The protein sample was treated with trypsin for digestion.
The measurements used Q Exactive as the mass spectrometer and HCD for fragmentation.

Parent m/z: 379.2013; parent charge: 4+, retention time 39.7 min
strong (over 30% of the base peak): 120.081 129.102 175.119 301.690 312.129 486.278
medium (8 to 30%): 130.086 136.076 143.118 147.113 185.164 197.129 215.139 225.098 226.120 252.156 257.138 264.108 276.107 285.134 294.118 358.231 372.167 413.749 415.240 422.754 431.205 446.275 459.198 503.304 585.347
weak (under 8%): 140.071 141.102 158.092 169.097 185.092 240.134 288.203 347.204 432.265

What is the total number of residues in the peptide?
It has 13 residues.

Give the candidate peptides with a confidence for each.
1) SSHFPNEIVATRR: 99%

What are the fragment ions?
175.119 (y1+ +R) | 432.265 (y3+ +TR) | 503.304 (y4+ +A) | 252.156 (y4++) | 301.690 (y5++ +V) | 358.231 (y6++ +I) | 422.754 (y7++ +E) | 312.129 (b3+ +SSH) | 459.198 (b4+ +F) | 158.092 (y1-NH3+) | 415.240 (y3-NH3+) | 486.278 (y4-NH3+) | 585.347 (y5-NH3+) | 413.749 (y7-H2O++) | 294.118 (b3-H2O+) | 431.205 (a4+) | 225.098 (int SH) | 257.138 (int HF-CO) | 285.134 (int HF) | 372.167 (int SHF) | 120.081 (imm(F))

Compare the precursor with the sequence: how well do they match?
We calculate m/z 379.2022, so the error is -2.4 ppm.

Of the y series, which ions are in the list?
y1, y3, y4, y5, y6 and y7.

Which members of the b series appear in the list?
b3 and b4.

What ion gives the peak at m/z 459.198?
The peak at m/z 459.198 is the ion b4+, which here means the first 4 residues (SSHF), charge 1+.